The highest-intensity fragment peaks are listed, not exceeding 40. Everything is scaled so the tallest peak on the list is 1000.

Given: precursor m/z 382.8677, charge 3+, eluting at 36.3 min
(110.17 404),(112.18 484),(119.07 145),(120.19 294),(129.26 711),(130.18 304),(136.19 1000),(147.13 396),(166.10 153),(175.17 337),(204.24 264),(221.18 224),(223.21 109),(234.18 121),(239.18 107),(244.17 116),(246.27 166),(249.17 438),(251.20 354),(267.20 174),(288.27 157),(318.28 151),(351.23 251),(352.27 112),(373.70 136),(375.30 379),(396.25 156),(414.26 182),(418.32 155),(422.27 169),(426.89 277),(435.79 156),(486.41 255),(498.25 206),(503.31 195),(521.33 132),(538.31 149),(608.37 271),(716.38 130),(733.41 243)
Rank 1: YLHTEQSLR (firm)
Modified residues: none
Elemental formula: C50H79N15O16
Cleavages seen: 6 of 8
Protein match: Uncharacterized protein (SPN3US_0114, G5DEK7)
Location: 133-141
Organism: Salmonella phage
Neutral mass: 1145.581 Da
Explained peaks:
(110.17 404) "imm(H)",(112.18 484) "?",(119.07 145) "?",(120.19 294) "?",(129.26 711) "?",(130.18 304) "?",(136.19 1000) "imm(Y)",(147.13 396) "?",(166.10 153) "?",(175.17 337) "y1",(204.24 264) "?",(221.18 224) "?",(223.21 109) "?",(234.18 121) "?",(239.18 107) "?",(244.17 116) "?",(246.27 166) "?",(249.17 438) "a2",(251.20 354) "?",(267.20 174) "?",(288.27 157) "y2",(318.28 151) "?",(351.23 251) "?",(352.27 112) "?",(373.70 136) "?",(375.30 379) "y3",(396.25 156) "b3-18",(414.26 182) "b3",(418.32 155) "?",(422.27 169) "?",(426.89 277) "y7-18(2+)",(435.79 156) "y7(2+)",(486.41 255) "?",(498.25 206) "?",(503.31 195) "y4",(521.33 132) "?",(538.31 149) "?",(608.37 271) "?",(716.38 130) "y6-17",(733.41 243) "y6"

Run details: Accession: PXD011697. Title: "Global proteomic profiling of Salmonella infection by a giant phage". Sample from Salmonella phage SPN3US. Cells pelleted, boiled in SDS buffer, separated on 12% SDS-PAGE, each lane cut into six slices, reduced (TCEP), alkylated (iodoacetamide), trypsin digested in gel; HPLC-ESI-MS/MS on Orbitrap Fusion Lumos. Recorded for this sample: material: cells; medium: M9CA medium with glucose. Enzyme: trypsin. Acquisition was done on Orbitrap Fusion Lumos. The fragment scans are low resolution (about ±0.5 m/z).